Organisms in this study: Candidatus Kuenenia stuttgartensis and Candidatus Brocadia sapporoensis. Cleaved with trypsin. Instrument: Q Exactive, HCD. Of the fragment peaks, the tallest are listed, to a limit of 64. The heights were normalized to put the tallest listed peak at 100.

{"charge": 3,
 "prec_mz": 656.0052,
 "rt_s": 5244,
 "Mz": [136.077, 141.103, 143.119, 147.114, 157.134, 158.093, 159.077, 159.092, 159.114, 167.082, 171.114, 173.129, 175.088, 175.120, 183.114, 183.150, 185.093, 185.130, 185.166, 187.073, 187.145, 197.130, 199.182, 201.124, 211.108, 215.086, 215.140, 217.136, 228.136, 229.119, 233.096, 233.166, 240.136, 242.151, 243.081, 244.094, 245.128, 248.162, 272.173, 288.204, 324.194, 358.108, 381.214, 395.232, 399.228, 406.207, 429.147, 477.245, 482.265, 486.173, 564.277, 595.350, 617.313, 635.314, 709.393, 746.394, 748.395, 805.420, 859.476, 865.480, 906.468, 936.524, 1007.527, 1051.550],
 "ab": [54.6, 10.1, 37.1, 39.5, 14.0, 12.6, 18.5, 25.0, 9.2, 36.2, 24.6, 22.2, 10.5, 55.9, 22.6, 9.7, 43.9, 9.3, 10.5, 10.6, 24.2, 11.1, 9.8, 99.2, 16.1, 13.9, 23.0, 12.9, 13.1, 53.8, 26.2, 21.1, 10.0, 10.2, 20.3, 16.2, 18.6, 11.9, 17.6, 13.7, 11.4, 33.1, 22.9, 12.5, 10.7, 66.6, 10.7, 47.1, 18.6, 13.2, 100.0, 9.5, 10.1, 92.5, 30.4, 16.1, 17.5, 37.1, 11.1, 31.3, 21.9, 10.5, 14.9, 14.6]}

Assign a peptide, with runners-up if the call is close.
EVIGLQDGFTTGLASAGSSR
Probability: 99%

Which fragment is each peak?
175.120: y1 +R
406.207: y4 +GSS
477.245: y5 +A
564.277: y6 +S
635.314: y7 +A
748.395: y8 +L
805.420: y9 +G
906.468: y10 +T
229.119: b2 +EV
399.228: b4 +IG
158.093: y1-NH3
245.128: y2-NH3
211.108: b2-H2O
324.194: b3-H2O
381.214: b4-H2O
201.124: a2
143.119: IG-CO internal
157.134: LA-CO internal
159.077: TG internal
171.114: IG internal
185.130: LA internal
242.151: LQ internal
244.094: QD internal

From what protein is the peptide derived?
S-layer protein (KsCSTR_09970, A0A6G7GLF5, Kuenenia stuttgartiensis), residues 234 to 253.

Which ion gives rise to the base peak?
The peak at m/z 564.277 is the ion y6, which here means the last 6 residues (SAGSSR), charge 1+.